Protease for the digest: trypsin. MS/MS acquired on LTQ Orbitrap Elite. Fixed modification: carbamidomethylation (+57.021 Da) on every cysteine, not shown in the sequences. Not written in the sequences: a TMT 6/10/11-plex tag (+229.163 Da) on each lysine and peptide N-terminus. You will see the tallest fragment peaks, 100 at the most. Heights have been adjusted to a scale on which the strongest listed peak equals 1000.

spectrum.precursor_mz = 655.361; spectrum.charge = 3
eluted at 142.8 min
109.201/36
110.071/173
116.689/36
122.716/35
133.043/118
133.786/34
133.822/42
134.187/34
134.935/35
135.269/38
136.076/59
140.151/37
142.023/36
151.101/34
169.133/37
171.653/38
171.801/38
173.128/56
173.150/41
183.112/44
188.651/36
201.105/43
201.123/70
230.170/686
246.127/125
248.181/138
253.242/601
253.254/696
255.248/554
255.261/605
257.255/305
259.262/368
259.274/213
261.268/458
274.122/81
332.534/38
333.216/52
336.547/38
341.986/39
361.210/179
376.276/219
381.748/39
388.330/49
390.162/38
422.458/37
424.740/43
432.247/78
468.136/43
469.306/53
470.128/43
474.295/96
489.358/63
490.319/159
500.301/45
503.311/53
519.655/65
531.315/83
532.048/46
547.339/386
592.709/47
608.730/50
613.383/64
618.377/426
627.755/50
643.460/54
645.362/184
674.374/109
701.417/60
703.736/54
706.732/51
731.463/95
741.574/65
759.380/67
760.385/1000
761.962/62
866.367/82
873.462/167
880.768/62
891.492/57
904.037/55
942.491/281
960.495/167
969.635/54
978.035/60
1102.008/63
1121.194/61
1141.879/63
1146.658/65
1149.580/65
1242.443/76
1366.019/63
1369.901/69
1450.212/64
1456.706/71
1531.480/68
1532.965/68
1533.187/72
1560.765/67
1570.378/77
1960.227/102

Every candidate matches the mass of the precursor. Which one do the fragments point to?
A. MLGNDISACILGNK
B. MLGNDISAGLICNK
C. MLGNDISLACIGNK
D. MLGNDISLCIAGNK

D: MLGNDISLCIAGNK. b and y ions matched: 10 for A, 9 for B, 11 for C and 13 for D.

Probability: 0.99
Matched peaks:
| m/z | ion |
|---|---|
| 760.385 | b5 |
| 230.170 | tag ion |
| 618.377 | y4 |
| 547.339 | y3 |
| 942.491 | b7-H2O |
| 376.276 | y1 |
| 645.362 | b4 |
| 361.210 | b1 |
| 960.495 | b7 |
| 873.462 | b6 |
| 490.319 | y2 |
| 133.043 | C(cam) immonium |
| 474.295 | b2 |
| 731.463 | y5 |
| 531.315 | b3 |
| 891.492 | y6 |
| 333.216 | a1 |